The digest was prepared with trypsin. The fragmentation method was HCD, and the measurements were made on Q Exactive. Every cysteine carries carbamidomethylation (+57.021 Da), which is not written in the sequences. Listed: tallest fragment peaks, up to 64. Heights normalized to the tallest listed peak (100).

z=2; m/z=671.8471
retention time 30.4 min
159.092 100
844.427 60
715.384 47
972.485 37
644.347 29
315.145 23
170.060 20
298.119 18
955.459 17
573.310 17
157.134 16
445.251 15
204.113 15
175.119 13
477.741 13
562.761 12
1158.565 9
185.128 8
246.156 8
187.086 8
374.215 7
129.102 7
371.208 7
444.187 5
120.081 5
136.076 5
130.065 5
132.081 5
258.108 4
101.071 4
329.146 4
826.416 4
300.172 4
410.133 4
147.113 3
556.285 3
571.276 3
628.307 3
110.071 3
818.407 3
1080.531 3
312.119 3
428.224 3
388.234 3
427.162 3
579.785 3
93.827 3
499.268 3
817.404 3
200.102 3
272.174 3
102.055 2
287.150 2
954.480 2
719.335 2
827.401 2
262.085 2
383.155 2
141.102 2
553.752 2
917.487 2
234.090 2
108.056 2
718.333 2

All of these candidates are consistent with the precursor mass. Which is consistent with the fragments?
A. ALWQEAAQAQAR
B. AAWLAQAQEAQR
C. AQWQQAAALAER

ALWQEAAQAQAR, candidate A. Matching the b and y ions to the spectrum gives 15 for A, 2 for B and 2 for C.

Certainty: 99%
Fragment annotation: Imm-Q (101.071), Imm-E (102.055), a2 (157.134), Imm-W (159.092), y1 (175.119), b2 (185.128), int AQ (200.102), y2 (246.156), int QE (258.108), int LW-28 (272.174), int WQ-28 (287.150), int LW (300.172), int WQ (315.145), int QEA (329.146), b3 (371.208), y3 (374.215), y4-17 (428.224), int WQE (444.187), y4 (445.251), y9-18(2+) (477.741), b4 (499.268), y5-17 (556.285), y10-17(2+) (571.276), y5 (573.310), y10(2+) (579.785), b5 (628.307), y6 (644.347), y7 (715.384), y8-18 (826.416), y8-17 (827.401), y8 (844.427), y9-18 (954.480), y9-17 (955.459), y9 (972.485), y10 (1158.565)